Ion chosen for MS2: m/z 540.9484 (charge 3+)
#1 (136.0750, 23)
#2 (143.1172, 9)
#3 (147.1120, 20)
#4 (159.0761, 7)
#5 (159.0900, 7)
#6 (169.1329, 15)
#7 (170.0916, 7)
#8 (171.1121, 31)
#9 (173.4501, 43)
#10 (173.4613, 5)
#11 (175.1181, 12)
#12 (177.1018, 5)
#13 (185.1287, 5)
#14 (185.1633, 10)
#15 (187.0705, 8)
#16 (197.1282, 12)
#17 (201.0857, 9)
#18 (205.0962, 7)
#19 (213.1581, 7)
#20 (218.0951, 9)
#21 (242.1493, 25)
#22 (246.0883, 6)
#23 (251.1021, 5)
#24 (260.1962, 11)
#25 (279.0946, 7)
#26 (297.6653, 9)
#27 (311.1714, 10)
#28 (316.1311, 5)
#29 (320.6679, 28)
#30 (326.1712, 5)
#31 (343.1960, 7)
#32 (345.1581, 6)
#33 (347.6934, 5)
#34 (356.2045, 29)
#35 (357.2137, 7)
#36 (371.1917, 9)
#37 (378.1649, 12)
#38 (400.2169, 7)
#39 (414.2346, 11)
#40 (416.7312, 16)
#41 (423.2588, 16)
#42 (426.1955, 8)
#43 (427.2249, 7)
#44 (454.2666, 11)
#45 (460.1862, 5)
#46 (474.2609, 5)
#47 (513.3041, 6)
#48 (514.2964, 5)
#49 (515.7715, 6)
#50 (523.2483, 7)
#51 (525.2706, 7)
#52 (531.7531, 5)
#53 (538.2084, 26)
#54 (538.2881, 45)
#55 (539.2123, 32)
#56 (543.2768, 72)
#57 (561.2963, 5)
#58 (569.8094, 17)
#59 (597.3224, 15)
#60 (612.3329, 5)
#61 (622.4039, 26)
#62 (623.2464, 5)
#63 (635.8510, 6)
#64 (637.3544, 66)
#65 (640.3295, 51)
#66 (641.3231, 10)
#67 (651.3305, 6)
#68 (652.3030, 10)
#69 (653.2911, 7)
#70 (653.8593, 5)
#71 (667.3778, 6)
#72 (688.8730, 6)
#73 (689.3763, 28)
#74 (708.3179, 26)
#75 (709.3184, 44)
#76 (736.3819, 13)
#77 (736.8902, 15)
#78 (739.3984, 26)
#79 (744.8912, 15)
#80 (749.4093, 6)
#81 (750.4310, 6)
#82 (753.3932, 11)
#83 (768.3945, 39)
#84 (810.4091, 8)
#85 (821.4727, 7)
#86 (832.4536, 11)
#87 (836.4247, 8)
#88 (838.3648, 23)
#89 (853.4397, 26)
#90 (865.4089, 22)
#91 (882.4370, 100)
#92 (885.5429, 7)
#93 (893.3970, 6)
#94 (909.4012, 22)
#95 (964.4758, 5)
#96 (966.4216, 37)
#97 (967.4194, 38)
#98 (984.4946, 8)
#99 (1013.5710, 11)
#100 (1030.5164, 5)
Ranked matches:
#1 GEKVEPVNMVDYIK - 0.99
Modified residues: none
Elemental formula: C72H117N17O23S
Theoretical neutral mass: 1619.8229 Da
Share of listed intensity explained: 42%
Bonds covered: 11 of 13
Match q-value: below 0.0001
Protein match: D-galactose/methyl-galactoside binding periplasmic protein MglB (ABID13_000051, A0A3E2VFC3)
Species: Enterocloster citroniae
Observed mass: 1619.823 Da
Order taken from the database: G1-E2, K3-V4
Peak assignments: y7+ at 882.4370, b5+ at 543.2768, y5+ at 637.3544, b6+ at 640.3295, y4+ at 538.2881, y6+ at 768.3945, b6++ at 320.6679, b8+ at 853.4397, b7+ at 739.3984, imm(Y) at 136.0750, y7-NH3+ at 865.4089, y1+ at 147.1120, y3+ at 423.2588, int(VDY) at 378.1649, b4+ at 414.2346, y2+ at 260.1962, int(KVEP) at 454.2666, int(PVN) at 311.1714, b2+ at 187.0705, a2+ at 159.0761, b8++ at 427.2249, b5-H2O+ at 525.2706, int(EKV) at 357.2137, int(VNM) at 345.1581, a6+ at 612.3329, int(NMVD) at 460.1862, int(VEP) at 326.1712, y8-NH3+ at 964.4758

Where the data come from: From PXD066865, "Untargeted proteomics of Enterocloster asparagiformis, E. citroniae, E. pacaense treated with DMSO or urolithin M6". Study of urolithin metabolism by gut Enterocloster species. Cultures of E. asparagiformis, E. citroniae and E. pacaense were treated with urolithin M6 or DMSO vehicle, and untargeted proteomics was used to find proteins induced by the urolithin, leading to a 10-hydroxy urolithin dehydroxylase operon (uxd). Recorded for this sample: material: cell lysate; treatment: vehicle (DMSO); time: 4 h. Enzyme used for proteolysis: trypsin. The peptides were measured on Orbitrap Fusion.